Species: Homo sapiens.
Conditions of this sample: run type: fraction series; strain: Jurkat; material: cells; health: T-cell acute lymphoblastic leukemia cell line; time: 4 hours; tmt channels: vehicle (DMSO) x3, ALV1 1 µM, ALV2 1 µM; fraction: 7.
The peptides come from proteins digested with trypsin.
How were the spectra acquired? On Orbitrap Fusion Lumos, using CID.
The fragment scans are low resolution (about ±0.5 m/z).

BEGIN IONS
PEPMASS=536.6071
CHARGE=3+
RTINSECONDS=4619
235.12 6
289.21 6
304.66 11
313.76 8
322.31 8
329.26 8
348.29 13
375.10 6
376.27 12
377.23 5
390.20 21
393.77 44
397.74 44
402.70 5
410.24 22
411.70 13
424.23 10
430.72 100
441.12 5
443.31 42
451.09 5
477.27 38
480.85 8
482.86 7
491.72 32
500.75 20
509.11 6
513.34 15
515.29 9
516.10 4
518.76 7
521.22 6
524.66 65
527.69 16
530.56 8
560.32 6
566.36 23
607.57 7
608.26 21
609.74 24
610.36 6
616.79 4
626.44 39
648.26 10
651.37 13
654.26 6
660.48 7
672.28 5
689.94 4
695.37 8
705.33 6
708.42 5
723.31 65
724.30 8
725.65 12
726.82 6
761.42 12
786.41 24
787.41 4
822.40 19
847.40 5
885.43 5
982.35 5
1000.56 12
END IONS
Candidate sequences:
  (tmt)-VPTVC(cam)VDMSTNR (99%)
Elemental formula: C63[13C]4H115N18[15N]O22S2 | Matched intensity: 51% | Cleavages seen: 8 of 11 | Protein match: Serine/threonine-protein kinase A-Raf (ARAF, P10398) | Protein positions: 140-151 | Protein's organism: Homo sapiens | Stretches of unproven order: P2-V4, N11-R12
Peak labels: {"y2": 289.21, "y5++": 304.66, "b1": 329.26, "y3": 390.20, "b5++": 393.77, "y7++": 411.70, "b6++": 443.31, "y4": 477.27, "y8++": 491.72, "b7++": 500.75, "b8++": 566.36, "y5": 608.26, "b9++": 609.74, "b4": 626.44, "b10-H2O++": 651.37, "b10++": 660.48, "y6-H2O": 705.33, "y6": 723.31, "y6 isotope": 724.30, "b5": 786.41, "b5 isotope": 787.41, "y7": 822.40, "b6": 885.43, "y8": 982.35, "b7": 1000.56}